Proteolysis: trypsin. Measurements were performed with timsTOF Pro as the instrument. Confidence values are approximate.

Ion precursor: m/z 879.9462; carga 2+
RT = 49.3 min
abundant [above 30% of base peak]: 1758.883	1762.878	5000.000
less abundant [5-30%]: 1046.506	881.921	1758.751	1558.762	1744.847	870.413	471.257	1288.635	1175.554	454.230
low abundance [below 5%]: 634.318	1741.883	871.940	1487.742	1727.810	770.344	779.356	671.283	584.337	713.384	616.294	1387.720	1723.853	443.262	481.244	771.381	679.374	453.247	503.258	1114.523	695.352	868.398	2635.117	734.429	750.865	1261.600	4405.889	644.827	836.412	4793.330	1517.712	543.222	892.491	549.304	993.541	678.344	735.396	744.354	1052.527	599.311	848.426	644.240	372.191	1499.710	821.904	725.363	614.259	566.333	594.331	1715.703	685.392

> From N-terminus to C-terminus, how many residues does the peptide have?
It has 17 residues.

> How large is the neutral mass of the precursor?
Mass (neutral) 1757.878 Da, computed as (m/z − 1.00728) × 2.

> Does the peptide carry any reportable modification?
No.

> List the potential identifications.
* SIGNVIEPSHMIYGGGK (99%)

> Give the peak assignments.
y5	481.244
y6	594.331
y7	725.363
y10	1046.506
y11	1175.554
y12	1288.635
y12^2	644.827
y13	1387.720
y15	1558.762
b4	372.191
b5	471.257
b6	584.337
b7	713.384
y15-NH3^2	771.381
b5-H2O	453.247
b5-NH3	454.230
b6-H2O	566.333
b12-NH3	1261.600
a5	443.262
a7	685.392
precursor	1758.883

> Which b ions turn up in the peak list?
b4, b5, b6 and b7.

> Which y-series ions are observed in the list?
y5, y6, y7, y10, y11, y12, y13 and y15.

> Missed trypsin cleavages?
It has none.